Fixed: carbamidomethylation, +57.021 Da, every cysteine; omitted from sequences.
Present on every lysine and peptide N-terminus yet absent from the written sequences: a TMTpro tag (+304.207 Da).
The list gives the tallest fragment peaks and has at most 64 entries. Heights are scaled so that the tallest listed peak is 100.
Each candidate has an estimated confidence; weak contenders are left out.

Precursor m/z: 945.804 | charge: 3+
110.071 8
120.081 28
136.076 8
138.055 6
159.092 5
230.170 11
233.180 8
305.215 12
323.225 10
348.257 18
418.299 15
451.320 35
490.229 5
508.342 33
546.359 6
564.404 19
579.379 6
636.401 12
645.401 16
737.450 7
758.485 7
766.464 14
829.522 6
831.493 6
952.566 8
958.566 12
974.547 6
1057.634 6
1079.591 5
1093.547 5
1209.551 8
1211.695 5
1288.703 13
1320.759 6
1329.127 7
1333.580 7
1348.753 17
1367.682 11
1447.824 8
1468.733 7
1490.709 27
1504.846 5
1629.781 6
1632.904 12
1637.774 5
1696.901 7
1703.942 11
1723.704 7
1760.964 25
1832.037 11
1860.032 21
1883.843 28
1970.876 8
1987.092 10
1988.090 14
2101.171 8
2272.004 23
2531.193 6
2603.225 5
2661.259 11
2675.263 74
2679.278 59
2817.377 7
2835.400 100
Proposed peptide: LQQCCVLFDFMDSVSDLK, carrying a sodium ion in place of a proton (+21.982 Da) at an undetermined site
Assignment confidence: 90%
Source protein: Serine/threonine-protein phosphatase 2A 56 kDa regulatory subunit (Ppp2r5a, D3ZDI7)
Measured neutral mass: 2834.390 Da
Peaks accounted for:
120.081 Imm-F
305.215 tag ion
418.299 b1
451.320 y1
546.359 b2
564.404 y2
766.464 y4
952.566 y6
1093.547 b6
1209.551 y17^2+
1490.709 b9
1629.781 y11
1637.774 b10
1883.843 b12
1970.876 b13
2272.004 b16
2835.400 prec

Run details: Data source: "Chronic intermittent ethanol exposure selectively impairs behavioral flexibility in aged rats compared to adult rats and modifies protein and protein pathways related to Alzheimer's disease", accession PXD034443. The sample originates from Rattus norvegicus. Recorded for this sample: material: hippocampus; time: aged (70 weeks old at start); tmt mix: ethanol gavage and water gavage rats; fraction: 8. Digested with trypsin. Mass spectrometer used: Q Exactive HF.